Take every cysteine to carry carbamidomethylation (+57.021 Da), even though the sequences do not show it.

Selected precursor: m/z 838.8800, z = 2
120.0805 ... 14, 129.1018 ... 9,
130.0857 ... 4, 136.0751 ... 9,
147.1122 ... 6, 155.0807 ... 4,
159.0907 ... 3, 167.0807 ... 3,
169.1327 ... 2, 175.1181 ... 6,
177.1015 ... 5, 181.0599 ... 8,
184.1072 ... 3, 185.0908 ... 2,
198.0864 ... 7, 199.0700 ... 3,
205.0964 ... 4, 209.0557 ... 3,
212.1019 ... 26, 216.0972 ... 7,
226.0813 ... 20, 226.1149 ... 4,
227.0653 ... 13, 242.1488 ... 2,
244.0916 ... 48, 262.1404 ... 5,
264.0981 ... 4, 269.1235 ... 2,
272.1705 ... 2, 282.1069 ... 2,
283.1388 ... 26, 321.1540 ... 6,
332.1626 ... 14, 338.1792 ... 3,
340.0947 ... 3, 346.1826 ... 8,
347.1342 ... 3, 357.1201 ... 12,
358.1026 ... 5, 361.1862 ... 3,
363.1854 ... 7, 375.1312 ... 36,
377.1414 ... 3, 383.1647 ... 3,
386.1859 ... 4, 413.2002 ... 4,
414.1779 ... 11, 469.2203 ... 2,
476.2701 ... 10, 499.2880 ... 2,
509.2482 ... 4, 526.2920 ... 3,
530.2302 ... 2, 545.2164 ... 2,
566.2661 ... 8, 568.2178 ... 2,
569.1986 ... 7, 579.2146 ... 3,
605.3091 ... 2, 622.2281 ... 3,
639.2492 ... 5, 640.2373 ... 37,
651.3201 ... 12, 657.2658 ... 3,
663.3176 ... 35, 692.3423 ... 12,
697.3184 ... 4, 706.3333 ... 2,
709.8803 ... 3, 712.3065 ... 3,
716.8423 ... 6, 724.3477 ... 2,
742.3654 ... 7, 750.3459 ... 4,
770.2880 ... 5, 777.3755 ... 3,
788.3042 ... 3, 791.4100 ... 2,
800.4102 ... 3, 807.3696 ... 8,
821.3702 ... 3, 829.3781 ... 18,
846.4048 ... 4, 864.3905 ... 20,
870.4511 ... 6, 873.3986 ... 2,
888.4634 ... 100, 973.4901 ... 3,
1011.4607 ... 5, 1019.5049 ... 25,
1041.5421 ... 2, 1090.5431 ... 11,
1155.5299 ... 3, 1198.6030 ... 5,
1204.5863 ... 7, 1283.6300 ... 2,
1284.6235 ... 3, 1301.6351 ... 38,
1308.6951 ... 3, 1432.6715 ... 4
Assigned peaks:
147.1122 y_1
262.1404 y_2
363.1854 y_3
476.2701 y_4
605.3091 y_5
692.3423 y_6
791.4100 y_7
888.4634 y_8
1019.5049 y_9
1090.5431 y_10
1204.5863 y_11
1301.6351 y_12
651.3201 y_12^2
1432.6715 y_13
716.8423 y_13^2
244.0916 b_2
375.1312 b_3
657.2658 b_6
788.3042 b_7
129.1018 y_1-H2O
130.0857 y_1-NH3
870.4511 y_8-H2O
1283.6300 y_12-H2O
226.0813 b_2-H2O
227.0653 b_2-NH3
357.1201 b_3-H2O
358.1026 b_3-NH3
568.2178 b_5-H2O
569.1986 b_5-NH3
639.2492 b_6-H2O
640.2373 b_6-NH3
770.2880 b_7-H2O
216.0972 a_2
347.1342 a_3
829.3781 precursor-H2O^2
184.1072 int(PN-CO)
212.1019 int(PN)
283.1388 int(PNA)
413.2002 int(PVSE)
414.1779 int(MPNA)
1284.6235 y_12-H2O 13C
Call: QDMPNAMPVSELTDK at M+1
Estimated confidence: 0.90
Modified residues: none | Theoretical neutral mass: 1674.7593 Da | Explained intensity: 66% | Cleavages seen: 13 of 14 | Organism: Homo sapiens

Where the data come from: organism=Homo sapiens. The sample: material: glioblastoma cell line cells. Fragmentation = HCD.